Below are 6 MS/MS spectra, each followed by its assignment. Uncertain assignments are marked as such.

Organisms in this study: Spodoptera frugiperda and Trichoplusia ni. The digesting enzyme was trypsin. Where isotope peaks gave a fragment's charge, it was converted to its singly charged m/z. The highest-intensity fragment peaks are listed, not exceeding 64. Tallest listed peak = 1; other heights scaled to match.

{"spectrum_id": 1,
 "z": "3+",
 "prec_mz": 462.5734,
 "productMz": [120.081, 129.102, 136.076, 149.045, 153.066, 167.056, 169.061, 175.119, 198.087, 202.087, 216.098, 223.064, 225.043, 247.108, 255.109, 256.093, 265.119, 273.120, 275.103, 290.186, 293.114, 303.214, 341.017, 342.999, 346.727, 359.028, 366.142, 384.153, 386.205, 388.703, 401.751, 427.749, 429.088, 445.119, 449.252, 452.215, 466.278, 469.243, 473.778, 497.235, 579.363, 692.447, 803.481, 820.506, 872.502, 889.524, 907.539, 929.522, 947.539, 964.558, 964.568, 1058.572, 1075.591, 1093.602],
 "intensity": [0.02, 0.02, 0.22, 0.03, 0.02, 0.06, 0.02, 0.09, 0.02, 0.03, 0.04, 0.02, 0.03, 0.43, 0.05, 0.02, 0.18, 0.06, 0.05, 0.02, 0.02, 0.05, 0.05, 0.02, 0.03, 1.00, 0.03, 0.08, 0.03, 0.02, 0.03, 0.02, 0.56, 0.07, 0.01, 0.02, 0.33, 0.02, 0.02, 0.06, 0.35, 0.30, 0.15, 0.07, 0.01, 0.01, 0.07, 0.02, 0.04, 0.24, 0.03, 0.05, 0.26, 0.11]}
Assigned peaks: 175.119 (y1) | 303.214 (y2) | 466.278 (y3) | 579.363 (y4) | 290.186 (y4(2+)) | 692.447 (y5) | 346.727 (y5(2+)) | 820.506 (y6) | 907.539 (y7) | 964.558 (y8) | 1093.602 (y9) | 293.114 (b2) | 449.252 (y3-NH3) | 803.481 (y6-NH3) | 889.524 (y7-H2O) | 947.539 (y8-NH3) | 473.778 (y8-H2O(2+)) | 1075.591 (y9-H2O) | 275.103 (b2-H2O) | 265.119 (a2) | 198.087 (int SQ-H2O) | 216.098 (int SQ) | 255.109 (int GSQ-H2O) | 273.120 (int GSQ) | 386.205 (int GSQL) | 136.076 (imm(Y))
Top candidate: EYEGSQLIYKR 99%
Theoretical neutral mass: 1384.6987 Da; Error: -0.2 ppm; Explained intensity: 50%; Organism: Trichoplusia ni; Measured neutral mass: 1384.698 Da

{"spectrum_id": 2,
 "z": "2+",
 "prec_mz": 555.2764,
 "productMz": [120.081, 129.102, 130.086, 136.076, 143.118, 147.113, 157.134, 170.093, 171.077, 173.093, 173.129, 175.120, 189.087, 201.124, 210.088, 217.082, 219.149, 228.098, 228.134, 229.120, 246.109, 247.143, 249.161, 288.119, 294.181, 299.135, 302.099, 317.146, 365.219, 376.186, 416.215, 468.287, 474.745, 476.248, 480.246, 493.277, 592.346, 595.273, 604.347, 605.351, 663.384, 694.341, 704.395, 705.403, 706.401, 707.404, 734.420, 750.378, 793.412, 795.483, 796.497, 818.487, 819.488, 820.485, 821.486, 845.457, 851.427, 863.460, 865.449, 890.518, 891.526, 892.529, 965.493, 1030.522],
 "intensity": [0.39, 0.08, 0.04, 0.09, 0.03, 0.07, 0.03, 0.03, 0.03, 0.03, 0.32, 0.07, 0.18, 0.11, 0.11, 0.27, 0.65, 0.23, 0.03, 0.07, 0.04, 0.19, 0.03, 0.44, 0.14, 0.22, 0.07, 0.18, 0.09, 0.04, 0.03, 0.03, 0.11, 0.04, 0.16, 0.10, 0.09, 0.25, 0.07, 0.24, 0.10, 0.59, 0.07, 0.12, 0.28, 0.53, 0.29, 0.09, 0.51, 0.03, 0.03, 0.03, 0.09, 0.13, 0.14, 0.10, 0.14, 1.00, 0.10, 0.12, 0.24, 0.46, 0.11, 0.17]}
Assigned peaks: nothing assigned
Top candidate: no peptide assigned
Measured neutral mass: 1108.538 Da

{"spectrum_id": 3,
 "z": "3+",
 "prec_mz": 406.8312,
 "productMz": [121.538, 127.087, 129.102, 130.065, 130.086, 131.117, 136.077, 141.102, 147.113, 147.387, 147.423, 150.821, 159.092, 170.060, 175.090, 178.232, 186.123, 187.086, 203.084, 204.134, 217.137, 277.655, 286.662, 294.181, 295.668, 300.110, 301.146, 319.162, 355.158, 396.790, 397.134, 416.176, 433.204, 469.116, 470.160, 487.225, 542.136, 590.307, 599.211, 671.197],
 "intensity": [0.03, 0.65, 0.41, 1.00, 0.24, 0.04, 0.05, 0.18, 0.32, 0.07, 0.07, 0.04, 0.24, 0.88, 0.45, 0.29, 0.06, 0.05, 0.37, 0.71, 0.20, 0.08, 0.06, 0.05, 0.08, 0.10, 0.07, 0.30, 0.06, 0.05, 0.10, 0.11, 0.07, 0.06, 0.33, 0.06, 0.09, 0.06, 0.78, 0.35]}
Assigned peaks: nothing assigned
Top candidate: no peptide assigned
Measured neutral mass: 1217.472 Da

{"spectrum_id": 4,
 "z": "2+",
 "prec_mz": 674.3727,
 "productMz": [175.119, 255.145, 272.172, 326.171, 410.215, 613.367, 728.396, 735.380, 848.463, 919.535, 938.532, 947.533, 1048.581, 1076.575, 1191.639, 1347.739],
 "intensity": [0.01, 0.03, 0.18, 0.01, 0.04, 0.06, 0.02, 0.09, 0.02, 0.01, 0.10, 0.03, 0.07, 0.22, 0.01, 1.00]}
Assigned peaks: 175.119 (y1) | 272.172 (y2) | 1191.639 (y11) | 1076.575 (b10) | 255.145 (y2-NH3) | 1048.581 (a10) | 1347.739 (precursor)
Top candidate: RIVTAGYDSIPR 90%
Theoretical neutral mass: 1346.7306 Da; Error: +0.1 ppm; Explained intensity: 80%; Organism: Trichoplusia ni; Measured neutral mass: 1346.731 Da

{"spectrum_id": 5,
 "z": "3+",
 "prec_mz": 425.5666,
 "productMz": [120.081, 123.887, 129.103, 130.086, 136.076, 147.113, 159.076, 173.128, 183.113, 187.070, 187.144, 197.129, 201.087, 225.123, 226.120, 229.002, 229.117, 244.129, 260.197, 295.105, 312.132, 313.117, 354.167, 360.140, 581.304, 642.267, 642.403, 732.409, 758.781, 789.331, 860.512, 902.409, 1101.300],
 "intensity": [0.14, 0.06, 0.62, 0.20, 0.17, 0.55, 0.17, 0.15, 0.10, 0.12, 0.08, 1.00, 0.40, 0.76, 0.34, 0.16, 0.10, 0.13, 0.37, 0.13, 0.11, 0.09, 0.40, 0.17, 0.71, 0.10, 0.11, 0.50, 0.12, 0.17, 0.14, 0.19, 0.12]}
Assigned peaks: 147.113 (y1) | 260.197 (y2) | 187.144 (y3(2+)) | 860.512 (y8) | 581.304 (y11(2+)) | 229.117 (b2) | 902.409 (b9) | 129.103 (y1-H2O) | 130.086 (y1-NH3)
Top candidate: IDDATSDLAIIK 85%
Theoretical neutral mass: 1273.6765 Da; Error: +1.1 ppm; Explained intensity: 34%; Measured neutral mass: 1273.678 Da

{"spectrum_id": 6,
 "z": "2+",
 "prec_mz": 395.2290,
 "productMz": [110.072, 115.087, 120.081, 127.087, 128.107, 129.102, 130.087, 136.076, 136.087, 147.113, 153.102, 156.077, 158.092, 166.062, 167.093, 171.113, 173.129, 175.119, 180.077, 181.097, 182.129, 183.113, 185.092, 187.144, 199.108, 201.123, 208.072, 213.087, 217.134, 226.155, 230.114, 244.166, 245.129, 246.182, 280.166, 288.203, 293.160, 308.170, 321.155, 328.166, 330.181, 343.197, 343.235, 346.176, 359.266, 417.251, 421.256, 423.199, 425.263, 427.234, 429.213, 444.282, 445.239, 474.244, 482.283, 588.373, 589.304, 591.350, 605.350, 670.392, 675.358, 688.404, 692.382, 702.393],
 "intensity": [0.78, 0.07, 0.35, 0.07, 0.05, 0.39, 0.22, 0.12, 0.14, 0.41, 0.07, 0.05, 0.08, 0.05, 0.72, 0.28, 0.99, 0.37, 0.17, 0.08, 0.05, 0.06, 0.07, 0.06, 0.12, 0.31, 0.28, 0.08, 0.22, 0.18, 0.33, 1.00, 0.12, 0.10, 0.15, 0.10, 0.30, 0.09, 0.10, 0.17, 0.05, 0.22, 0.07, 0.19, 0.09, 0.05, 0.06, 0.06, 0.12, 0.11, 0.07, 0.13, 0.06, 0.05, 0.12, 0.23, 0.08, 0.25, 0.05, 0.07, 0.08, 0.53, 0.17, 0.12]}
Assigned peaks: 147.113 (y1) | 244.166 (y2) | 343.235 (y3) | 444.282 (y4) | 591.350 (y5) | 688.404 (y6) | 199.108 (b2) | 346.176 (b3) | 129.102 (y1-H2O) | 130.087 (y1-NH3) | 226.155 (y2-H2O) | 670.392 (y6-H2O) | 181.097 (b2-H2O) | 328.166 (b3-H2O) | 429.213 (b4-H2O) | 171.113 (a2) | 120.081 (imm(F))
Top candidate: TPFTVPK 95%
Theoretical neutral mass: 788.4432 Da; Error: +0.3 ppm; Explained intensity: 37%; Measured neutral mass: 788.443 Da